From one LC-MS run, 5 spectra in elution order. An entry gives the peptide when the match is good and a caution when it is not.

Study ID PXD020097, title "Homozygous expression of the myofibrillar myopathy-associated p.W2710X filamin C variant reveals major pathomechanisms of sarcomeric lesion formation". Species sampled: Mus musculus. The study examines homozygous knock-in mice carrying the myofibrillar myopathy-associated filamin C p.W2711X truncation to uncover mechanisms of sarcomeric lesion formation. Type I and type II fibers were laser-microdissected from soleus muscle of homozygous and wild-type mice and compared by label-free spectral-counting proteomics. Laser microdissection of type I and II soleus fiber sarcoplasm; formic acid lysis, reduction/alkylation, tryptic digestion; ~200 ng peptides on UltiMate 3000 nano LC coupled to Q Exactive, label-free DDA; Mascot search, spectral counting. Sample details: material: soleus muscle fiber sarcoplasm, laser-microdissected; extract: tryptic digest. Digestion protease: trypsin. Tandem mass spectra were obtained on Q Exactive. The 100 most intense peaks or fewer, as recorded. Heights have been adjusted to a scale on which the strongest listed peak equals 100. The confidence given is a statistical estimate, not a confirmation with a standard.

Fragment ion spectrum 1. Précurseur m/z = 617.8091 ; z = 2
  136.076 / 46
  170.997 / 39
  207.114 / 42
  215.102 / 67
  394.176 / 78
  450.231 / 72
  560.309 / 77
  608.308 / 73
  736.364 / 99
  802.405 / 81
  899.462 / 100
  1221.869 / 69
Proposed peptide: VDANVQTLSC[Carbamidomethyl]K, probability 0.90
Annotated peaks: 394.176 y3, 608.308 y5, 736.364 y6, 215.102 b2

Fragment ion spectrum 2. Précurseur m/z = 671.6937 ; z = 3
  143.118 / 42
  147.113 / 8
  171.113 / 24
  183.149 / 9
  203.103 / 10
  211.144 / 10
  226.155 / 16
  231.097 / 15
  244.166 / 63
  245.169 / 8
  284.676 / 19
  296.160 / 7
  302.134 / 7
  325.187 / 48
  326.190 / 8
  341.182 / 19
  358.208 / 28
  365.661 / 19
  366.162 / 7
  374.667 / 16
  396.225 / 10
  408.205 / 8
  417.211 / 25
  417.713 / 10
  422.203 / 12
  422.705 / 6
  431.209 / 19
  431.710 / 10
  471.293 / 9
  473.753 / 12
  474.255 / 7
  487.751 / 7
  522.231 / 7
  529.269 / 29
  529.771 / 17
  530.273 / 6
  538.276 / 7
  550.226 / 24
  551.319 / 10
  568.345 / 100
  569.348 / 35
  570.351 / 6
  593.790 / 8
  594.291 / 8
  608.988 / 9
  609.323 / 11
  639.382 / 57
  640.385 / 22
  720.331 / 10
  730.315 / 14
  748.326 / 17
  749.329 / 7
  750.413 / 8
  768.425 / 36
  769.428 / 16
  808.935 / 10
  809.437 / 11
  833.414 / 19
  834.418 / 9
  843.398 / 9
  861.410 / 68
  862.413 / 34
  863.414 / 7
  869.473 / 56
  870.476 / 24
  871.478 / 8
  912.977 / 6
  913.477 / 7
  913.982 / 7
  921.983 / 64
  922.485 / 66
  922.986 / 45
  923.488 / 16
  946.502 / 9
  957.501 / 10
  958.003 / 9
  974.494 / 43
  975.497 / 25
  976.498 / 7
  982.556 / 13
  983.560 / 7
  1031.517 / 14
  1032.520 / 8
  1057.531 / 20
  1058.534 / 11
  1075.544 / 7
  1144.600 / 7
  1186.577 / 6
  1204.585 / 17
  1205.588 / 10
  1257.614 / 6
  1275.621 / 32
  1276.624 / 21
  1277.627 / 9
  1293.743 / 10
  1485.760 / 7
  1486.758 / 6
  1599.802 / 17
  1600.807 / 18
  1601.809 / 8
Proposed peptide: VAPEEH[Carbamidomethyl]PTLLTEAPLNPK, probability 0.60; else VAPEE[Carbamidomethyl]HPTLLTEAPLNPK, probability 0.15
The site of the modification is ambiguous.
Annotated peaks for the first candidate: 147.113 y1, 244.166 y2, 358.208 y3, 471.293 y4, 568.345 y5, 284.676 y5 2+, 639.382 y6, 768.425 y7, 869.473 y8, 982.556 y9, 1293.743 y12, 808.935 y14 2+, 921.983 y16 2+, 957.501 y17 2+, 171.113 b2, 720.331 b6, 1031.517 b9, 1144.600 b10, 226.155 y2-H2O, 341.182 y3-NH3, 551.319 y5-NH3, 750.413 y7-H2O, 912.977 y16-H2O 2+, 143.118 a2, 183.149 internal PL-CO, 203.103 internal TE-CO, 211.144 internal PL, 231.097 internal TE, 302.134 internal TEA, 325.187 internal PLN, 396.225 internal APLN, 522.231 internal EH[Carbamidomethyl]PT, 550.226 internal PEEH[Carbamidomethyl], 748.326 internal PEEH[Carbamidomethyl]PT, 245.169 y2 iso1, 326.190 internal PLN iso1, 569.348 y5 iso1, 570.351 y5 iso2, 640.385 y6 iso1, 749.329 internal PEEH[Carbamidomethyl]PT iso1, 769.428 y7 iso1, 809.437 y14 2+ iso1, 870.476 y8 iso1, 871.478 y8 iso2, 913.477 y16-H2O 2+ iso1, 913.982 y16-H2O 2+ iso2, 922.485 y16 2+ iso1, 922.986 y16 2+ iso2, 923.488 y16 2+ iso3, 958.003 y17 2+ iso1, 983.560 y9 iso1, 1032.520 b9 iso1

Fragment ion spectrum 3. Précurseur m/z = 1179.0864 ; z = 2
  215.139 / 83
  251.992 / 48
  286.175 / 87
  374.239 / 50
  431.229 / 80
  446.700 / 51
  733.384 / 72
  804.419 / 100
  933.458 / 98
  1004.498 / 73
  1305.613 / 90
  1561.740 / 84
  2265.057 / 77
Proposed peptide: TLAYLFSGAQTAEAEASSGGAAK[Formyl]K, probability 0.40
Annotated peaks: 374.239 y3, 733.384 y8, 804.419 y9, 933.458 y10, 1004.498 y11, 1305.613 y14, 1561.740 y17, 215.139 b2, 286.175 b3, 431.229 b4-H2O

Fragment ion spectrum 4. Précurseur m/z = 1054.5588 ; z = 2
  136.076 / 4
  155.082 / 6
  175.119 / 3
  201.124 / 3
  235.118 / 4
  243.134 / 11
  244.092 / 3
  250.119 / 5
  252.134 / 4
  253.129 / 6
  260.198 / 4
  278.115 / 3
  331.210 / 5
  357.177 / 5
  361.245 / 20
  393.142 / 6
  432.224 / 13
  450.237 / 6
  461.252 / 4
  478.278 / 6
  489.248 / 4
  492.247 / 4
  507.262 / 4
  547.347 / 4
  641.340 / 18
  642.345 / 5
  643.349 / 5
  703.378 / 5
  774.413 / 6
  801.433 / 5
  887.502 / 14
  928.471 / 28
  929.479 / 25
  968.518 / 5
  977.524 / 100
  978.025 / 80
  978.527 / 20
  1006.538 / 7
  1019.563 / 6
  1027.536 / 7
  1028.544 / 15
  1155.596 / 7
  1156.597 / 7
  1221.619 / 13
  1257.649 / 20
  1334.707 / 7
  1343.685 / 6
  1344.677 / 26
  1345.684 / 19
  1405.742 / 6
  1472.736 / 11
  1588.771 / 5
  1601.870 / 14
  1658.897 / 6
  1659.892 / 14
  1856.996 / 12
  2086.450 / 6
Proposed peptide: PGPPTGPVAISDITEESVTLK, probability 0.99
Annotated peaks: 260.198 y2, 361.245 y3, 547.347 y5, 1019.563 y9, 1221.619 y11, 1334.707 y12, 1405.742 y13, 1601.870 y15, 801.433 y15 2+, 1658.897 y16, 1856.996 y18, 977.524 y19 2+, 155.082 b2, 252.134 b3, 450.237 b5, 507.262 b6, 703.378 b8, 774.413 b9, 887.502 b10, 968.518 y19-H2O 2+, 432.224 b5-H2O, 489.248 b6-H2O, 201.124 internal IS, 978.025 y19 2+ iso1, 978.527 y19 2+ iso2

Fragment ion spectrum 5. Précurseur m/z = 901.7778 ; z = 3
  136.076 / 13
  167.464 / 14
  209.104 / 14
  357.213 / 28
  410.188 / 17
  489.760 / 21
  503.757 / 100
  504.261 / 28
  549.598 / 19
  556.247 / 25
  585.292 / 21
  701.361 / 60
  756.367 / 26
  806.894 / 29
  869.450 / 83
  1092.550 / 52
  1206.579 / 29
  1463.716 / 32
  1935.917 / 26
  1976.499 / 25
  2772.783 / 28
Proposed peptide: AEAHFSLIHYAGTVDYNITGWLD[Dehydrated]K, probability 0.35
Annotated peaks: 357.213 y3, 701.361 y6, 1206.579 y10, 1463.716 y13, 556.247 b5, 756.367 b7, 869.450 b8, 503.757 b9 2+, 585.292 b10 2+, 806.894 b15 2+, 209.104 internal AH, 136.076 imm(Y), 504.261 b9 2+ iso1